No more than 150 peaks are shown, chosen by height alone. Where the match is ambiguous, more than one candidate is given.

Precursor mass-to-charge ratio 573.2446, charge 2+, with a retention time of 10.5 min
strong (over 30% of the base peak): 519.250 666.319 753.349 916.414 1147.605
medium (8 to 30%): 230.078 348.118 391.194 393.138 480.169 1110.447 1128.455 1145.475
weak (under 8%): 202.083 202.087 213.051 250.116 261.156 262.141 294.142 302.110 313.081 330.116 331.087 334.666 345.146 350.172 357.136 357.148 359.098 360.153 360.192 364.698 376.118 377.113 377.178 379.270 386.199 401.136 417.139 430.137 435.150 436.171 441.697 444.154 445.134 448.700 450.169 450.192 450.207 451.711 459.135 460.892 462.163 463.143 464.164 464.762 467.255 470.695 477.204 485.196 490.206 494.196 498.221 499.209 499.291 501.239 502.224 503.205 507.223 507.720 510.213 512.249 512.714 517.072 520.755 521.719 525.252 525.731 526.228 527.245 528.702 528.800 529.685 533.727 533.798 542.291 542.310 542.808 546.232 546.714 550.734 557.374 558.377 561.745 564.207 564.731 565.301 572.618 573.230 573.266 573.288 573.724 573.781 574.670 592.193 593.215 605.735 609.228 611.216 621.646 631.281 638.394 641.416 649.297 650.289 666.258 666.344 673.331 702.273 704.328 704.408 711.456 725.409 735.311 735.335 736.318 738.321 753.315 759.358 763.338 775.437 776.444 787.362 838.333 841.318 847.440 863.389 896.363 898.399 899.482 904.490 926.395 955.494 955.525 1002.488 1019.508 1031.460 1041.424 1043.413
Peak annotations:
202.083,a2
213.051,b2-17
230.078,b2
376.118,b3-17
377.178,y6(2+)
391.194,y3
393.138,b3
450.192,y7-17(2+)
462.163,b4-18
463.143,b4-17
480.169,b4
501.239,y4-18
502.224,y4-17
507.223,y8-17(2+)
519.250,y4
526.228,int YSFQ
564.731,p-17(2+)
609.228,b5-18
649.297,y5-17
666.319,y5
735.335,y6-18
736.318,y6-17
753.349,y6
838.333,b7-18
898.399,y7-18
916.414,y7
1145.475,p
Candidates, best first: {"DNYSFQTDR": "99%"}
Modified residues: none; Chemical formula: C48H68N14O19; Calculated mass: 1144.4785 Da; Precursor mass error: -3.4 ppm; Intensity explained: 53%; Bonds covered: 5 of 8; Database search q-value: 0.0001; From protein: Peptidase M16 domain protein (Amuc_0576, B2UPD6); Residues: 231-239; Precursor neutral mass: 1144.475 Da; Order not fixed by the main ion series: D1-N2, T7-R9

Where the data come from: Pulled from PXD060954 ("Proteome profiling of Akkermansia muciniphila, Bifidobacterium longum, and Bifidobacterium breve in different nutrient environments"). The sample under study is from Akkermansia muciniphila ATCC BAA-835. Peptides were produced with trypsin as the protease. These spectra were measured on timsTOF Pro.